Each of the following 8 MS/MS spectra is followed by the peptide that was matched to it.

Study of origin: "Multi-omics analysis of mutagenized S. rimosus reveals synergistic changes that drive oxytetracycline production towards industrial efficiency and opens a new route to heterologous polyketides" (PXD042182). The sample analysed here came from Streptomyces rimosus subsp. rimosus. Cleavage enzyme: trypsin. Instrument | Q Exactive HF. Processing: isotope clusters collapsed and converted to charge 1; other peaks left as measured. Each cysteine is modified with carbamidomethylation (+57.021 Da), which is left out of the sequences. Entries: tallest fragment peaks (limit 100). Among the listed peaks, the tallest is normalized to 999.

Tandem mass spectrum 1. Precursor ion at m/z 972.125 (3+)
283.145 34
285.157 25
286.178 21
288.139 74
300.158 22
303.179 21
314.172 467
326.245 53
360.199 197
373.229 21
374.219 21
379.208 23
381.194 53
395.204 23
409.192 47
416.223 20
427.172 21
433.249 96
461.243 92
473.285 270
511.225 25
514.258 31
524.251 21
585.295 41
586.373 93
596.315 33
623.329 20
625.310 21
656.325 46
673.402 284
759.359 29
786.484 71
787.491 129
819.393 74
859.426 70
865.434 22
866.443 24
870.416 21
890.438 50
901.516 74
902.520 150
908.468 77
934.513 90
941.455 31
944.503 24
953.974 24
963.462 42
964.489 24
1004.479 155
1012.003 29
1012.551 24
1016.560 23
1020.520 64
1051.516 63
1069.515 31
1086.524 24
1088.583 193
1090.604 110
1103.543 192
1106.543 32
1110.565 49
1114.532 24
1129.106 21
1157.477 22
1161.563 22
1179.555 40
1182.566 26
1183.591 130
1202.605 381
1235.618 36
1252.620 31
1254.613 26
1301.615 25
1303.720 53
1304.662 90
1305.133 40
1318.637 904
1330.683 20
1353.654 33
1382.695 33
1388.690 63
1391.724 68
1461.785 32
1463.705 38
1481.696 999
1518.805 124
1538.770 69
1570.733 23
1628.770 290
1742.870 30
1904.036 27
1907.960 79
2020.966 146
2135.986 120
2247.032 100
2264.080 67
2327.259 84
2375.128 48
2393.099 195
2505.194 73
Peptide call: GFGFIEQDGGGPDVFAHYSNIQAQGFR, 0.90
Elemental formula: C132H184N36O40
Intensity explained: 22%
Precursor neutral mass: 2913.353 Da
Peak labels: 379.208 = y3+, 381.194 = a4+, 409.192 = b4+, 953.974 = y17++, 1020.520 = y9+, 1183.591 = y10+, 1318.637 = y24-NH3++, 1538.770 = y13+, 2020.966 = y19+, 2135.986 = y20+, 2247.032 = y21-NH3+, 2264.080 = y21+, 2393.099 = y22+

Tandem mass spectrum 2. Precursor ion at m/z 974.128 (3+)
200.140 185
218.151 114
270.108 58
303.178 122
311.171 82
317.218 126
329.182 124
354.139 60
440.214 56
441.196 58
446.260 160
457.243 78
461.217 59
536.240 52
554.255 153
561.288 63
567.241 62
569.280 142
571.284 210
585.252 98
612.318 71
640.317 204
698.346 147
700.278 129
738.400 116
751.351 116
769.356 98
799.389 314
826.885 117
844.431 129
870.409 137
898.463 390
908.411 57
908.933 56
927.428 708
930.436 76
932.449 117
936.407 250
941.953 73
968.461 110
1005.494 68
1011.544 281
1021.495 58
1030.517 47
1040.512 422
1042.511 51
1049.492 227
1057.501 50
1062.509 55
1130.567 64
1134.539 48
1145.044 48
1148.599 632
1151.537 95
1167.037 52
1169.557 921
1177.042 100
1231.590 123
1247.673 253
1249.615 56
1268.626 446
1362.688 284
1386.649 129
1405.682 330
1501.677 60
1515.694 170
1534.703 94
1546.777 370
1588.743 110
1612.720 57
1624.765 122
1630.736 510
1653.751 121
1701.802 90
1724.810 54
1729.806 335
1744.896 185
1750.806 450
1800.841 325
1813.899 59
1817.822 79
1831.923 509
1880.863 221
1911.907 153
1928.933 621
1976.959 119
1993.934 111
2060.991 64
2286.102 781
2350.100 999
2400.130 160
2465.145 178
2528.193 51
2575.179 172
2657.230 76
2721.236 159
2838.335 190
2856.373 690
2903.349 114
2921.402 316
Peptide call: AKEQNPEM(ox)IISEEHVELGTEAHEAGR, 0.99
Elemental formula: C121H194N36O46S
Intensity explained: 45%
Precursor neutral mass: 2919.362 Da
Peak labels: 200.140 = b2+, 303.178 = y3+, 311.171 = b3-H2O+, 329.182 = b3+, 440.214 = b4-NH3+, 457.243 = b4+, 554.255 = b5-NH3+, 569.280 = y5+, 571.284 = b5+, 640.317 = y6+, 751.351 = y7-H2O+, 769.356 = y7+, 826.885 = b14++, 870.409 = y8+, 927.428 = y9+, 932.449 = y17++, 968.461 = parent-NH3+++, 1040.512 = y10+, 1057.501 = b9+, 1062.509 = y19++, 1151.537 = y11-H2O+, 1167.037 = y21-NH3++, 1169.557 = y11+, 1268.626 = y12+, 1386.649 = b12+, 1405.682 = y13+, 1515.694 = b13+, 1750.806 = y16+, 1880.863 = b16+, 1976.959 = y18+, 1993.934 = b17+, 2286.102 = y21-CH4SO+, 2350.100 = y21+, 2400.130 = y22-CH4SO+, 2528.193 = y23-CH4SO+, 2575.179 = y23-NH3+, 2657.230 = y24-CH4SO+, 2721.236 = y24+

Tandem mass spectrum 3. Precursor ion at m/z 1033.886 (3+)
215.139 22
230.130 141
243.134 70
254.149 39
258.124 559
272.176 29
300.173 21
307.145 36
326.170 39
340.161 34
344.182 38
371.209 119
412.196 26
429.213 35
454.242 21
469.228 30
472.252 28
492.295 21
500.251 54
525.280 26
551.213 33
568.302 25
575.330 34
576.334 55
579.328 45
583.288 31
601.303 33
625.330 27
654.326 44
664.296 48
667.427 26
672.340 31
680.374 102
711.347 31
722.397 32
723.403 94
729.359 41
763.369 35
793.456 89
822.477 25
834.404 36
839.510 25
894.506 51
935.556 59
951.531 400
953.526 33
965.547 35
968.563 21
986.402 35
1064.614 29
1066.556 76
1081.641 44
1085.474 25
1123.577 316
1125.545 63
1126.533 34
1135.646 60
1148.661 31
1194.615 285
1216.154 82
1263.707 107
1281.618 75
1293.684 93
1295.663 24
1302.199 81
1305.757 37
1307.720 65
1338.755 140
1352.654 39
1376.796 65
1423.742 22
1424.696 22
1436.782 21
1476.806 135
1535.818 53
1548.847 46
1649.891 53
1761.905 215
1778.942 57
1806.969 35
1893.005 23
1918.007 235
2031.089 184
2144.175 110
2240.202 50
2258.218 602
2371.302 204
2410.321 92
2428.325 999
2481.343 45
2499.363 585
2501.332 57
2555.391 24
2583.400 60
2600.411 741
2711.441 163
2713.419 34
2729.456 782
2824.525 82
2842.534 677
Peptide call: AWLETAGINILRPELEVAGDGTLTSFAVR, 0.99
Elemental formula: C139H223N37O43
Intensity explained: 80%
Precursor neutral mass: 3098.636 Da
Peak labels: 215.139 = int. TL, 230.130 = a2+, 243.134 = int. LE, 258.124 = b2+, 272.176 = int. WL-CO, 300.173 = int. WL, 326.170 = int. LET-H2O, 344.182 = int. LET, 371.209 = b3+, 429.213 = int. WLE, 469.228 = int. PELE, 492.295 = y4+, 500.251 = b4+, 568.302 = int. PELEV, 579.328 = y5+, 583.288 = b5-H2O+, 601.303 = b5+, 654.326 = b6-H2O+, 672.340 = b6+, 680.374 = y6+, 711.347 = b7-H2O+, 729.359 = b7+, 793.456 = y7+, 894.506 = y8+, 951.531 = y9+, 953.526 = b17++, 1066.556 = y10+, 1123.577 = y11+, 1194.615 = y12+, 1293.684 = y13+, 1338.755 = b12+, 1535.818 = y15+, 1761.905 = y17+, 1806.969 = b16+, 1918.007 = y18+, 2031.089 = y19+, 2144.175 = y20+, 2240.202 = y21-H2O+, 2258.218 = y21+, 2371.302 = y22+, 2410.321 = y23-H2O+, 2428.325 = y23+, 2481.343 = y24-H2O+, 2499.363 = y24+, 2583.400 = y25-NH3+, 2600.411 = y25+, 2711.441 = y26-H2O+, 2729.456 = y26+, 2824.525 = y27-H2O+, 2842.534 = y27+

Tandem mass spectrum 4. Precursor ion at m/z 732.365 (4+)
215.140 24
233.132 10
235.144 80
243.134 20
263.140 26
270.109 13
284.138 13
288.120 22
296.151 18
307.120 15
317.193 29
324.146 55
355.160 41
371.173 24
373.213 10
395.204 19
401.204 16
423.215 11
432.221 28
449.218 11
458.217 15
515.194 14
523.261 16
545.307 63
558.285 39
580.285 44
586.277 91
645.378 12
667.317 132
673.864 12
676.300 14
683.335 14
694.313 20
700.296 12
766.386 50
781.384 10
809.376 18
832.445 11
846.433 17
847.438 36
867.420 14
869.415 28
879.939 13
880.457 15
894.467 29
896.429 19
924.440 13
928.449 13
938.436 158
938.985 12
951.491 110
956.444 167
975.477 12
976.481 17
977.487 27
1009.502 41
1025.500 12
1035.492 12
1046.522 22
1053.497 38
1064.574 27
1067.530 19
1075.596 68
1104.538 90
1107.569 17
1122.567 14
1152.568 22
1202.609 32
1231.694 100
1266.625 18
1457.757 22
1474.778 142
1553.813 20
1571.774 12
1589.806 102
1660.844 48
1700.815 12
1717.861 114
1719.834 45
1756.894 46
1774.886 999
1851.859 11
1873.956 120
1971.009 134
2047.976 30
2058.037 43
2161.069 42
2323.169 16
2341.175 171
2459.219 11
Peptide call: YVWHPWSPVGGADQDRPVLVSGQGYR, 0.99
Elemental formula: C134H192N38O37
Intensity explained: 75%
Precursor neutral mass: 2925.431 Da
Peak labels: 235.144 = a2+, 263.140 = b2+, 284.138 = int. PW, 296.151 = int. WH-CO, 324.146 = int. WH, 371.173 = int. PWS, 395.204 = y3+, 423.215 = int. VWH, 449.218 = b3+, 523.261 = y4+, 558.285 = a4+, 580.285 = y5+, 586.277 = b4+, 667.317 = y6+, 673.864 = y12++, 683.335 = b5+, 766.386 = y7+, 869.415 = b6+, 928.449 = a7+, 938.436 = b7-H2O+, 956.444 = b7+, 977.487 = y19-NH3++, 1025.500 = a8+, 1035.492 = b8-H2O+, 1053.497 = b8+, 1075.596 = y10+, 1122.567 = y21++, 1152.568 = b9+, 1202.609 = b22++, 1231.694 = y11+, 1457.757 = y13-NH3+, 1474.778 = y13+, 1589.806 = y14+, 1660.844 = y15+, 1717.861 = y16+, 1774.886 = y17+, 1851.859 = b16+, 1873.956 = y18+, 1971.009 = y19+, 2047.976 = b18+, 2058.037 = y20+, 2161.069 = b19+, 2323.169 = y22-H2O+, 2341.175 = y22+

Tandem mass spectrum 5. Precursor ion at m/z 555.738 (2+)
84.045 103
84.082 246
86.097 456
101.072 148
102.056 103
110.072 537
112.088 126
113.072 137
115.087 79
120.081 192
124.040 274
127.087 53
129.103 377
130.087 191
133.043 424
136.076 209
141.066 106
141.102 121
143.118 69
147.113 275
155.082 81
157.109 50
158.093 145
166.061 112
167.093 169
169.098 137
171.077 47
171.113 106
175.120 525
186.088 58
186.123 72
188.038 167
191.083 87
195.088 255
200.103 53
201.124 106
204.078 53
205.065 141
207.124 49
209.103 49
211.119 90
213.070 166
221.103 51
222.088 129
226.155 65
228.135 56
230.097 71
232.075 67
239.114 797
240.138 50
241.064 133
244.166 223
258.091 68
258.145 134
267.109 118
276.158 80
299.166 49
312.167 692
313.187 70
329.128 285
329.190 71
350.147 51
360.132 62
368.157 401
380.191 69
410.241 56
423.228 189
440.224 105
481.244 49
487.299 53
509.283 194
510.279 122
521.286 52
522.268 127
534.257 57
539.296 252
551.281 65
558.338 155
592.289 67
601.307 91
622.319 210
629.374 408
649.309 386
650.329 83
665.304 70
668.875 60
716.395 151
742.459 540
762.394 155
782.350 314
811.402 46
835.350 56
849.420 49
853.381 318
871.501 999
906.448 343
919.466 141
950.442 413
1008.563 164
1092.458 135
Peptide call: CPACAQFEK, 0.99
Elemental formula: C46H71N13O15S2
Intensity explained: 24%
Precursor neutral mass: 1109.461 Da
Peak labels: 84.045 = imm(E-H2O), 84.082 = imm(K-NH3), 101.072 = imm(Q), 102.056 = imm(E), 120.081 = imm(F), 129.103 = y1-H2O+, 130.087 = y1-NH3+, 133.043 = a1+, 147.113 = y1+, 230.097 = a2+, 258.091 = b2+, 258.145 = y2-H2O+, 276.158 = y2+, 329.128 = b3+, 423.228 = y3+, 534.257 = y4-NH3+, 551.281 = y4+, 622.319 = y5+, 782.350 = y6+, 853.381 = y7+, 950.442 = y8+

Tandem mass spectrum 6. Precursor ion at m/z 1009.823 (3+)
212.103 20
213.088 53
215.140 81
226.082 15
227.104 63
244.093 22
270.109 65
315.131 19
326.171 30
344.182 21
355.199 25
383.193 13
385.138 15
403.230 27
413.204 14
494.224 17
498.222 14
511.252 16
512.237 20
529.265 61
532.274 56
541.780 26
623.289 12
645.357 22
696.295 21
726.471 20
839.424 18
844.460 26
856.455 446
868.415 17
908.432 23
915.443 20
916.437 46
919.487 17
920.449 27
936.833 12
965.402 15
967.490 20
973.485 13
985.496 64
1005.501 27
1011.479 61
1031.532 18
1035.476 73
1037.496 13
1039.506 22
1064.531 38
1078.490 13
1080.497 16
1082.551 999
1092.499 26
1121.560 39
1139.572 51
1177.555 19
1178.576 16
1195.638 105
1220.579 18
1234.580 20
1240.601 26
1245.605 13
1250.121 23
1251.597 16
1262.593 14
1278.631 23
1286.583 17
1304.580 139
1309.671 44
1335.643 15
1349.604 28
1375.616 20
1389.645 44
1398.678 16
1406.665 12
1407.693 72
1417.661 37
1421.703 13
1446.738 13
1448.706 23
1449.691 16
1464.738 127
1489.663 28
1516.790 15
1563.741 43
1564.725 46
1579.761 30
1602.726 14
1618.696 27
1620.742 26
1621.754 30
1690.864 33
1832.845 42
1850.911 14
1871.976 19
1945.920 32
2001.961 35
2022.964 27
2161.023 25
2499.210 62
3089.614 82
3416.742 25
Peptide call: TIENAPEIHGDTGLDGPDLPEPNIELDR, 0.99
Elemental formula: C129H203N35O49
Intensity explained: 64%
Precursor neutral mass: 3026.447 Da
Peak labels: 212.103 = int. PN, 213.088 = int. PD, 215.140 = b2+, 226.082 = int. EN-H2O, 227.104 = int. PE, 244.093 = int. EN, 270.109 = int. DGP, 315.131 = int. ENA, 326.171 = b3-H2O+, 344.182 = b3+, 383.193 = int. LDGP, 385.138 = int. DGPD, 403.230 = y3+, 511.252 = b5-H2O+, 512.237 = b5-NH3+, 529.265 = b5+, 532.274 = y4+, 541.780 = y9++, 645.357 = y5+, 839.424 = y7-NH3+, 856.455 = y7+, 967.490 = y8-H2O+, 985.496 = y8+, 1005.501 = b9+, 1064.531 = y9-H2O+, 1082.551 = y9+, 1177.555 = b11+, 1195.638 = y10+, 1250.121 = y23++, 1446.738 = y13-H2O+, 1448.706 = b14+, 1464.738 = y13+, 1563.741 = b15+, 1579.761 = y14+, 1602.726 = b16-H2O+, 1620.742 = b16+, 1621.754 = b16+ isotope, 1832.845 = b18+, 1850.911 = y17+, 1945.920 = b19+, 2022.964 = y19+, 2499.210 = y23+

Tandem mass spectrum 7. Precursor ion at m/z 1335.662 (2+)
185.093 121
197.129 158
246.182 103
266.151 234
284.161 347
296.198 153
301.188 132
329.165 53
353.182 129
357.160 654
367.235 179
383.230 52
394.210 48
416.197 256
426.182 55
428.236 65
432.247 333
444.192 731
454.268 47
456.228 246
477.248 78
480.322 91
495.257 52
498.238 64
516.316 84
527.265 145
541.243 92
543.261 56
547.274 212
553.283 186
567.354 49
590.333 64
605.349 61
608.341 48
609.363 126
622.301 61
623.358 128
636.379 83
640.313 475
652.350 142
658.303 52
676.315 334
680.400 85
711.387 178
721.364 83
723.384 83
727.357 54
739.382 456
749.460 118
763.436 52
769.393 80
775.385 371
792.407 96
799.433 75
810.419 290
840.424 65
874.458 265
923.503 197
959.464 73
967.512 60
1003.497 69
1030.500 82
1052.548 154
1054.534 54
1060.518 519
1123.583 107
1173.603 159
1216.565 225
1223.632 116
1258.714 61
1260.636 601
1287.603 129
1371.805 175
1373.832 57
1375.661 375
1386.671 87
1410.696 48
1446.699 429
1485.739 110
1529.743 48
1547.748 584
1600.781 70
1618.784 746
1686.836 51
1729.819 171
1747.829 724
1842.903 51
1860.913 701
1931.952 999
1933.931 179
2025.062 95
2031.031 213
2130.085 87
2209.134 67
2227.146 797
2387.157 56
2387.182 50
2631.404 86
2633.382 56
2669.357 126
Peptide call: SPVCPVVALEATADSLGEVVEDGEVK, 0.99
Elemental formula: C114H188N28O43S
Intensity explained: 79%
Precursor neutral mass: 2669.309 Da
Peak labels: 185.093 = b2+, 197.129 = int. PV, 246.182 = y2+, 266.151 = b3-H2O+, 284.161 = b3+, 296.198 = int. PVV, 357.160 = int. PVC, 367.235 = int. PVVA, 416.197 = a4+, 426.182 = b4-H2O+, 432.247 = y4+, 444.192 = b4+, 456.228 = int. VCPV, 480.322 = int. PVVAL, 541.243 = b5+, 547.274 = y5+, 553.283 = int. PVCPV, 609.363 = int. PVVALE, 622.301 = b6-H2O+, 640.313 = b6+, 652.350 = int. PVCPVV, 658.303 = y6-H2O+, 676.315 = y6+, 711.387 = a7+, 739.382 = b7+, 775.385 = y7+, 792.407 = b8-H2O+, 810.419 = b8+, 874.458 = y8+, 923.503 = b9+, 1003.497 = y9+, 1052.548 = b10+, 1060.518 = y10+, 1123.583 = b11+, 1173.603 = y11+, 1260.636 = y12+, 1375.661 = y13+, 1410.696 = b14+, 1446.699 = y14+, 1529.743 = y15-H2O+, 1547.748 = y15+, 1600.781 = y16-H2O+, 1618.784 = y16+, 1729.819 = y17-H2O+, 1747.829 = y17+, 1842.903 = y18-H2O+, 1860.913 = y18+, 1931.952 = y19+, 2031.031 = y20+, 2130.085 = y21+, 2209.134 = y22-H2O+, 2227.146 = y22+, 2387.157 = y23+

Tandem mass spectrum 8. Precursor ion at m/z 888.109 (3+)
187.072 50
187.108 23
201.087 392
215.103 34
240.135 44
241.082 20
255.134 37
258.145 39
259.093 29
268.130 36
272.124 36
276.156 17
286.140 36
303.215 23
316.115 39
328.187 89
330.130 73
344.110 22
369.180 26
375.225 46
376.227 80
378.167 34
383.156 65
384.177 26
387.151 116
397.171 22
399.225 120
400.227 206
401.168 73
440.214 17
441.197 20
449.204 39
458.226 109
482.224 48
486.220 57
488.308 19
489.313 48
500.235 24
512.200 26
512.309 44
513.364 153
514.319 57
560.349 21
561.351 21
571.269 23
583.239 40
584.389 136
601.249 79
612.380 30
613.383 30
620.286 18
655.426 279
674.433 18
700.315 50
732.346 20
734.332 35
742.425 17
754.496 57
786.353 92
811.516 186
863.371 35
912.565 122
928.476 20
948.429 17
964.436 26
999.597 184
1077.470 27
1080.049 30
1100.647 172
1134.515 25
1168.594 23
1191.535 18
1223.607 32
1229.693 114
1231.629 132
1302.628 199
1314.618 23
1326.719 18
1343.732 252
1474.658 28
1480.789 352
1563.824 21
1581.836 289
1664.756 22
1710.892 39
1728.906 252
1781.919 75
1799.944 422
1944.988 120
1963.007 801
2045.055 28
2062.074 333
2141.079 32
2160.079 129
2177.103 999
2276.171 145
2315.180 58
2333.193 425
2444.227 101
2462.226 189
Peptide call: AEEGVDVYAFTHNETSTGVAAPIKR, 0.99
Elemental formula: C116H180N32O40
Intensity explained: 79%
Precursor neutral mass: 2661.305 Da
Peak labels: 187.072 = int. EG, 187.108 = int. VD-CO, 201.087 = b2+, 215.103 = int. VD, 240.135 = int. AAP, 241.082 = int. EE-H2O, 258.145 = int. TGV, 259.093 = int. EE, 268.130 = int. EGV-H2O, 272.124 = int. GVD, 286.140 = int. EGV, 303.215 = y2+, 316.115 = int. EEG, 330.130 = b3+, 378.167 = int. DVY, 387.151 = b4+, 401.168 = int. EGVD, 449.204 = int. DVYA, 458.226 = a5+, 486.220 = b5+, 583.239 = b6-H2O+, 584.389 = y5+, 601.249 = b6+, 655.426 = y6+, 700.315 = b7+, 754.496 = y7+, 811.516 = y8+, 912.565 = y9+, 999.597 = y10+, 1080.049 = y20-H2O++, 1100.647 = y11+, 1229.693 = y12+, 1231.629 = y23++, 1343.732 = y13+, 1480.789 = y14+, 1563.824 = y15-H2O+, 1581.836 = y15+, 1710.892 = y16-H2O+, 1728.906 = y16+, 1781.919 = y17-H2O+, 1799.944 = y17+, 1944.988 = y18-H2O+, 1963.007 = y18+, 2045.055 = y19-NH3+, 2062.074 = y19+, 2160.079 = y20-NH3+, 2177.103 = y20+, 2276.171 = y21+, 2315.180 = y22-H2O+, 2333.193 = y22+, 2444.227 = y23-H2O+, 2462.226 = y23+